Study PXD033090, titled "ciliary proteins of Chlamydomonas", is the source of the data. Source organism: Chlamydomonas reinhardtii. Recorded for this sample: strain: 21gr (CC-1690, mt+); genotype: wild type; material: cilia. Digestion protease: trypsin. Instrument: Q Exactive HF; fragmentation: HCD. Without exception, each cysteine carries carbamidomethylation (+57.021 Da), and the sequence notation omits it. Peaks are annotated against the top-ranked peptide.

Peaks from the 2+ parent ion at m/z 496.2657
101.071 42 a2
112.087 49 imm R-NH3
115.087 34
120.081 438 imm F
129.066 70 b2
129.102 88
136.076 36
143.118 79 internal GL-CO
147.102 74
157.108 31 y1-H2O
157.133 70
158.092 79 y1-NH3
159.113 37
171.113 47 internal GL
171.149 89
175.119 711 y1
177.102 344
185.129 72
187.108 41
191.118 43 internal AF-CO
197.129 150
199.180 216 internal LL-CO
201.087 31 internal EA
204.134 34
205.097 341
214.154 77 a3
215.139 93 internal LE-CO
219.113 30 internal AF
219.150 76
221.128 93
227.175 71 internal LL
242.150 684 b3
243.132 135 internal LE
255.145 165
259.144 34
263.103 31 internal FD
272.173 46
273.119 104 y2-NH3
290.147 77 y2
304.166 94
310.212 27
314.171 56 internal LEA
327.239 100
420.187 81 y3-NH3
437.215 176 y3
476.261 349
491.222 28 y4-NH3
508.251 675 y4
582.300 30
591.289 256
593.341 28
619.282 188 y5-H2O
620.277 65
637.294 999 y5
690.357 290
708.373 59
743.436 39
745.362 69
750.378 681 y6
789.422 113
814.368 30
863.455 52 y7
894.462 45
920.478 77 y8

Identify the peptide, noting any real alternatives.
AGLLEAFDR, probability 0.99
Further peaks fit a co-eluting peptide: GFVVDGFPR (2+), giving b2 205.097, y2 272.173, b3 304.166, y4 476.261, y5 591.289, y6 690.357, y7 789.422